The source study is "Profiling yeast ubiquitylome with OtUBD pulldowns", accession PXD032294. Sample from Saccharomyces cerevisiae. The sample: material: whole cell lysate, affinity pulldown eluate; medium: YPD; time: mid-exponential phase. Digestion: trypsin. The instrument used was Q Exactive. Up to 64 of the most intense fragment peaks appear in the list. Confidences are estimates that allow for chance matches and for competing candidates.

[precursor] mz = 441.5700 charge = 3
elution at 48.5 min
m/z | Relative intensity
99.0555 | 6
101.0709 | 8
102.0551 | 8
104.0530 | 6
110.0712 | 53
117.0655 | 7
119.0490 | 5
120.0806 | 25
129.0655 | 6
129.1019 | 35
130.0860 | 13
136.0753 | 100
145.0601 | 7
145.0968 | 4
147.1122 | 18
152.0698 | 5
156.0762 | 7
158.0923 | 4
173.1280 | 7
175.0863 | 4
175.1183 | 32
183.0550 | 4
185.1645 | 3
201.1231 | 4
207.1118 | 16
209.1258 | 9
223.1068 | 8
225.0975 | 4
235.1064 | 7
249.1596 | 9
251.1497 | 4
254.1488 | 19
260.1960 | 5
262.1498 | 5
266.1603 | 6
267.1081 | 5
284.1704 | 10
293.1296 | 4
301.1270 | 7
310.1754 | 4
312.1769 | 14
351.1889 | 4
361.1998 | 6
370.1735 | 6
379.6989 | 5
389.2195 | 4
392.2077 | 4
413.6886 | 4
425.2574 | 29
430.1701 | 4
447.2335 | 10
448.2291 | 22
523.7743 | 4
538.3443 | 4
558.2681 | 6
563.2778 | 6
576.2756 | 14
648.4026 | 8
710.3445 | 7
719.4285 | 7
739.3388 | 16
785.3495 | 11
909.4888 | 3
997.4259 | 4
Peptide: YLHEQNIIHR (99%)
Modifications: none | Elemental formula: C59H91N19O16 | Mass error: -0.7 ppm | Intensity explained: 40% | Bond coverage: 6 of 9 | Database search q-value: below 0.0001 | Species: Saccharomyces cerevisiae | Residues whose order the peaks leave open: Y1-L2, E4-N6
Assignments:
ion	m/z
y1	175.1183
y2	312.1769
y3	425.2574
y4	538.3443
y7	909.4888
y8++	523.7743
b6	785.3495
y1-NH3	158.0923
a2	249.1596
Imm-Q	101.0709
Imm-E	102.0551
Imm-H	110.0712
Imm-Y	136.0753